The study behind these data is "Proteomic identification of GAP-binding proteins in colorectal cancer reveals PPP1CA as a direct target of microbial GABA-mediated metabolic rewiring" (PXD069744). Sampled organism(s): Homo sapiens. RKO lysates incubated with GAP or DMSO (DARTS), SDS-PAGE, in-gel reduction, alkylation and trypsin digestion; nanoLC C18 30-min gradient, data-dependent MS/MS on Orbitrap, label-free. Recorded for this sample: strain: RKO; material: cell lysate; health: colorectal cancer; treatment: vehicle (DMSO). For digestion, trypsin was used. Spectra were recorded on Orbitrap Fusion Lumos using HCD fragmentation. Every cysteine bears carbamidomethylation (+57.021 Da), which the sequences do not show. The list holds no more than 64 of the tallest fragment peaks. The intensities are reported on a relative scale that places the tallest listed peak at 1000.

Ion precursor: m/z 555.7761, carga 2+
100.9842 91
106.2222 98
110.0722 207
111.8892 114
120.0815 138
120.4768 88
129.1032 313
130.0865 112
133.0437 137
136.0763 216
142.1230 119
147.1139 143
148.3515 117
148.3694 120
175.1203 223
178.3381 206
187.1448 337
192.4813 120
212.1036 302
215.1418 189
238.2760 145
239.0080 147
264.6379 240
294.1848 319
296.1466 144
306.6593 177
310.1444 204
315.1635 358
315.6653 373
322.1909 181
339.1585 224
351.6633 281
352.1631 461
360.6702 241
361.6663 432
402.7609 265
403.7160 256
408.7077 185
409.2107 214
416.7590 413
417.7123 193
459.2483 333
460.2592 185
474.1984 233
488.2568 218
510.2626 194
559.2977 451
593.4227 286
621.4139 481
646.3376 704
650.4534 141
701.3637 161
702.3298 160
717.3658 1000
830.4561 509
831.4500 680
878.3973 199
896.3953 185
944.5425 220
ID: LTQEETN(+0.98)FK [0.70]
Observed mass: 1109.538 Da
Assignments:
immonium F 120.08
y1-H2O 129.10
y1-NH3 130.09
y1 147.11
a2 187.14
b2 215.14
y2 294.18
y3 409.21
y4 510.26
b6 702.33
y7-H2O 878.40
y7 896.40